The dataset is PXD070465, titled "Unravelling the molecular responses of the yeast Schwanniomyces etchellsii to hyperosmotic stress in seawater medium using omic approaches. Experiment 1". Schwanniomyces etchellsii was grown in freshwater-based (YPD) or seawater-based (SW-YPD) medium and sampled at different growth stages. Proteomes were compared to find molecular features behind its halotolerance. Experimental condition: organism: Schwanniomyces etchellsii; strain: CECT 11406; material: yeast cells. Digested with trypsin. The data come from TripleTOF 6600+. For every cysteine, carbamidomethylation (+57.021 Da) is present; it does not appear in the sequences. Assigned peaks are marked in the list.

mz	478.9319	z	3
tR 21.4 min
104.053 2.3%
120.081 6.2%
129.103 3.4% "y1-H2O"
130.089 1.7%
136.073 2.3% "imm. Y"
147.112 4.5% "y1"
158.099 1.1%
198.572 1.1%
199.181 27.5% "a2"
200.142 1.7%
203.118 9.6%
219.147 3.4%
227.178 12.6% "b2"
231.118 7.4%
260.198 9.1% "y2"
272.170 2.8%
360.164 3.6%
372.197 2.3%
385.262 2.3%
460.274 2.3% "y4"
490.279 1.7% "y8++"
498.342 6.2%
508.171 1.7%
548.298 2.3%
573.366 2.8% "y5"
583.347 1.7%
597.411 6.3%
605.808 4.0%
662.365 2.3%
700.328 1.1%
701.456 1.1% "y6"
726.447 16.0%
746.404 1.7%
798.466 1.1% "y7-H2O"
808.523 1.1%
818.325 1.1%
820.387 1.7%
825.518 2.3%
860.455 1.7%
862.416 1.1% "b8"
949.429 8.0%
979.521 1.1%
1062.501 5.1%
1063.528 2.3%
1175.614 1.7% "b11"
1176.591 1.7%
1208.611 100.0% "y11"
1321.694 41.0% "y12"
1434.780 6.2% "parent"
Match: ILGGDYDKLAELK
Certainty: confident
Modifications: none
Chemical formula: C65H107N15O21
Explained intensity: 65%
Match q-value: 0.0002
Residues the ladder does not order: G3-D5, Y6-D7, A10-E11